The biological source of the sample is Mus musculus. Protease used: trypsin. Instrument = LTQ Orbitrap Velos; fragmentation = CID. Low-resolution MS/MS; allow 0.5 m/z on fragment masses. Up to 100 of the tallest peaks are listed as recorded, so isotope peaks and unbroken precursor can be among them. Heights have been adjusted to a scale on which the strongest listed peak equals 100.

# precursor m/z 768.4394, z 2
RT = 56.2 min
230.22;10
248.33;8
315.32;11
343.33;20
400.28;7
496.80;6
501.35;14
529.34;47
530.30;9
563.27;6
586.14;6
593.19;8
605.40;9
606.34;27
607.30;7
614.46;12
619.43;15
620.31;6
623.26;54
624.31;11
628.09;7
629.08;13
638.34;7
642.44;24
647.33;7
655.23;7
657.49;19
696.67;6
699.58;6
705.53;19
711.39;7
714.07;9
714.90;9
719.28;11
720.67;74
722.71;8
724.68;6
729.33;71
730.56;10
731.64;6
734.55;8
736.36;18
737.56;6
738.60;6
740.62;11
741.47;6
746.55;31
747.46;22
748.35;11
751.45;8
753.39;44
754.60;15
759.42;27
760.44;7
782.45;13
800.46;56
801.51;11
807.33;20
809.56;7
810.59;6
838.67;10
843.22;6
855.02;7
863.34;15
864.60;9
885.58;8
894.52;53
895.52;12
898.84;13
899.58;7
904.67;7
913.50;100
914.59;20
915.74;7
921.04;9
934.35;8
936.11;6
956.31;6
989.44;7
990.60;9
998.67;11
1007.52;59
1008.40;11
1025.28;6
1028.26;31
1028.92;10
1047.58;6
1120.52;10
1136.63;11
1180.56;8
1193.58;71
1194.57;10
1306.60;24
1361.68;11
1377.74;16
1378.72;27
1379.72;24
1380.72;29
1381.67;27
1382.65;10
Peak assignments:
913.50	b7
729.33	b5
1193.58	y11
1007.52	y9
800.46	b6
623.26	y5
894.52	y8
529.34	b3
606.34	y5-NH3
759.42	parent-H2O++
642.44	b4
343.33	b1
914.59	b7 iso1
807.33	y7
736.36	y6
501.35	a3
782.45	b6-H2O
614.46	a4
1361.68	b11
801.51	b6 iso1
315.32	a1
1136.63	y10
1008.40	y9 iso1
719.28	y6-NH3
1194.57	y11 iso1
990.60	y9-NH3
530.30	b3 iso1
1180.56	b10-H2O
400.28	b2
607.30	y5-NH3 iso1
711.39	b5-H2O
989.44	y9-H2O
Assignment: (+229.16)-LGELSALPSTYR
Confidence: 99%
Also possible: n/a
Monoisotopic mass: 1534.8558 Da
Share of listed intensity explained: 50%
Bonds covered: 8 of 11
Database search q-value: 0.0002
Observed mass: 1534.864 Da
Order not shown by the fragments: P8-Y11